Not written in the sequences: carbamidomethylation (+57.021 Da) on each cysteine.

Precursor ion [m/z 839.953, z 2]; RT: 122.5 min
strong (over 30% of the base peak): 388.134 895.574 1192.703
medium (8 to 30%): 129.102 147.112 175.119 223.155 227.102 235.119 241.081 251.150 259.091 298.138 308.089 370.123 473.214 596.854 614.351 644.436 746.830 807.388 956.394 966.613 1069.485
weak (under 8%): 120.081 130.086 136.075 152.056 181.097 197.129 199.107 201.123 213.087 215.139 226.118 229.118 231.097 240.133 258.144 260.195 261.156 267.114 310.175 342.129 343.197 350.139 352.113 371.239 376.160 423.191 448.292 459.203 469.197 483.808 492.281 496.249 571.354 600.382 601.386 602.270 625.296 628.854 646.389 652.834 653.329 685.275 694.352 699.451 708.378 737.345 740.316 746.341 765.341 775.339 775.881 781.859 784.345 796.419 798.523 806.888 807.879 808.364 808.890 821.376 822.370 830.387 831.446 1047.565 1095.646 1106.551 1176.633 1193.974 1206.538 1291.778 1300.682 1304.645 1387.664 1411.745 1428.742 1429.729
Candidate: EEEVPEAPVVTKPVR (99%)
Mods: none; Explained intensity: 48%; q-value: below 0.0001; Organism: Danio rerio
Fragment matches:
* 175.119 = y_1 +R
* 371.239 = y_3 +PV
* 600.382 = y_5 +TK
* 699.451 = y_6 +V
* 798.523 = y_7 +V
* 895.574 = y_8 +P
* 448.292 = y_8^2
* 966.613 = y_9 +A
* 483.808 = y_9^2
* 1095.646 = y_10 +E
* 1192.703 = y_11 +P
* 596.854 = y_11^2
* 1291.778 = y_12 +V
* 646.389 = y_12^2
* 259.091 = b_2 +EE
* 388.134 = b_3 +E
* 784.345 = b_7
* 241.081 = b_2-H2O
* 370.123 = b_3-H2O
* 469.197 = b_4-H2O
* 694.352 = b_13-H2O^2
* 231.097 = a_2
* 831.446 = precursor-NH3^2
* 197.129 = int(VP)
* 199.107 = int(PE-CO)
* 201.123 = int(VT)
* 227.102 = int(PE)
* 229.118 = int(EV)
* 298.138 = int(PEA)

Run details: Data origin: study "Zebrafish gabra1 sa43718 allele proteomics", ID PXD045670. The sample was prepared from Danio rerio. Conditions of this sample: material: whole brain homogenate. Digestion: trypsin. Instrument for these spectra: Q Exactive.